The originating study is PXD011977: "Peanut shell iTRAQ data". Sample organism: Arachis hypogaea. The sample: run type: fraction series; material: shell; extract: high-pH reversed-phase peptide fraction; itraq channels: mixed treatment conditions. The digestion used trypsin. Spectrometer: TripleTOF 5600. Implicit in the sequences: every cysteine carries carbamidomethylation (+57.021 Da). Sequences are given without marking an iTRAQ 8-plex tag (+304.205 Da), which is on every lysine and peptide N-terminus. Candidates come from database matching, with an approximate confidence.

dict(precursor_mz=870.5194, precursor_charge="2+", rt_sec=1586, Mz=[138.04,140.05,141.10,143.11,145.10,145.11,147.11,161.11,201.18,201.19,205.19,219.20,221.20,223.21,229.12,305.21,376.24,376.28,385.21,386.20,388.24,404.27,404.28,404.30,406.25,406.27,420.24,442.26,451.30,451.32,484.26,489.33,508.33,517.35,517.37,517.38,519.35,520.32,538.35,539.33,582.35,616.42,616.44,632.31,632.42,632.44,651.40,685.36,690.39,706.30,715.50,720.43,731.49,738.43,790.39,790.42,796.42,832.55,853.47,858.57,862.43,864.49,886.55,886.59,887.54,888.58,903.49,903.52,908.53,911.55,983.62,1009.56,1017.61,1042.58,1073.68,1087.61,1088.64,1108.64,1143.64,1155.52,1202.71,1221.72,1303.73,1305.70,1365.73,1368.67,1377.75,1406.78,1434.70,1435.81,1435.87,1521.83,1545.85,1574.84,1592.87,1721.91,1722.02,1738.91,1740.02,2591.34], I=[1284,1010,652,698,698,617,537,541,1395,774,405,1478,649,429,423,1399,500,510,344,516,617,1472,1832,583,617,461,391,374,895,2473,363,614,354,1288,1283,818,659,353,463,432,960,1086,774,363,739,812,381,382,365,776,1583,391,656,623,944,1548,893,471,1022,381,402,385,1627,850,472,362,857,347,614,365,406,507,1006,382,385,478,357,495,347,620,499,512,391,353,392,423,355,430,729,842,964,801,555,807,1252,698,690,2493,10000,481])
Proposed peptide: TLIVTGLAESK
Probability correct: 0.90
Molecular formula: C64[13C]14H138N18[15N]2O23
Monoisotopic mass: 1739.0654 Da
Explained intensity: 13%
Stretches of unproven order: T1-L2, G6-L7
Labelled peaks: cleaved tag 305.21, y1+ 451.32, b2+ 519.35, y2+ 538.35, b3+ 632.44, y4-H2O+ 720.43, b4+ 731.49, y4+ 738.43, b5+ 832.55, y6+ 908.53, b8+ 1073.68, y8+ 1108.64, b9+ 1202.71, y9+ 1221.72